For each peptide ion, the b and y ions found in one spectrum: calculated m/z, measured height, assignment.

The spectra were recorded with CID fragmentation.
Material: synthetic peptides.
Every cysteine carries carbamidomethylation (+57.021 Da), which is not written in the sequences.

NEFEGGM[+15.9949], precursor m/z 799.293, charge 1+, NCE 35
685.250; 70 y6 | 634.247; 380 b6 | 577.225; 240 b5 | 556.207; 1000 y5 | 520.204; 820 b4 |
409.139; 400 y4 | 391.161; 650 b3 | 280.096; 120 y3 | 244.093; 70 b2

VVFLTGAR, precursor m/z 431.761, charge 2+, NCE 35
763.446; 20 y7 | 688.403; 20 b7 | 664.378; 1000 y6 | 560.344; 90 b5 | 517.309; 140 y5 |
459.297; 90 b4 | 404.225; 220 y4 | 346.213; 110 b3 | 332.692; 110 y6^2+ | 303.178; 160 y3 |
246.156; 10 y2 | 199.144; 370 b2 | 175.119; 10 y1

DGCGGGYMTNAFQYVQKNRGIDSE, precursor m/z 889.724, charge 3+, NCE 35
1260.555; 10 b23^2+ | 1217.039; 50 b22^2+ | 1168.042; 1000 y21^2+ | 1159.526; 50 b21^2+ | 1139.531; 520 y20^2+ |
1111.021; 400 y19^2+ | 1102.984; 20 b20^2+ | 1084.382; 20 b11 | 1082.510; 310 y18^2+ | 1074.473; 20 b19^2+ |
1046.522; 10 y9 | 1013.345; 10 b10 | 1000.978; 670 y17^2+ | 935.458; 330 y16^2+ | 918.464; 10 y8 |
899.302; 20 b9 | 827.913; 20 y14^2+ | 798.255; 40 b8 | 792.394; 60 y13^2+ | 790.369; 30 y7 |
718.860; 30 y12^2+ | 676.326; 10 y6 | 667.214; 40 b7 | 654.831; 20 y11^2+ | 573.299; 20 y10^2+ |
523.765; 10 y9^2+ | 504.151; 20 b6 | 447.129; 20 b5 | 390.108; 10 b4 | 333.086; 60 b3

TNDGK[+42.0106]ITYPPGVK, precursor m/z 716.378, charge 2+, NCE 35
1285.642; 140 b12 | 1216.657; 110 y11 | 1101.630; 90 y10 | 1044.609; 50 y9 | 1032.500; 20 b9 |
935.447; 320 b8 | 874.503; 460 y8 | 772.384; 60 b7 | 761.419; 510 y7 | 671.336; 230 b6 |
665.854; 10 y12^2+ | 660.372; 240 y6 | 643.325; 40 b12^2+ | 608.832; 50 y11^2+ | 558.252; 100 b5 |
551.319; 10 y10^2+ | 522.808; 30 y9^2+ | 497.308; 1000 y5 | 468.227; 20 b8^2+ | 400.255; 90 y4 |
388.146; 20 b4 | 386.695; 100 b7^2+ | 331.125; 30 b3 | 303.203; 20 y3

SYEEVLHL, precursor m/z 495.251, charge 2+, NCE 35
858.399; 90 b7 | 739.398; 1000 y6 | 721.340; 130 b6 | 610.356; 280 y5 | 608.256; 80 b5 |
509.188; 50 b4 | 481.313; 140 y4 | 451.735; 50 y7^2+ | 429.703; 230 b7^2+ | 382.245; 150 y3 |
380.145; 110 b3 | 370.203; 30 y6^2+ | 269.161; 140 y2 | 251.103; 400 b2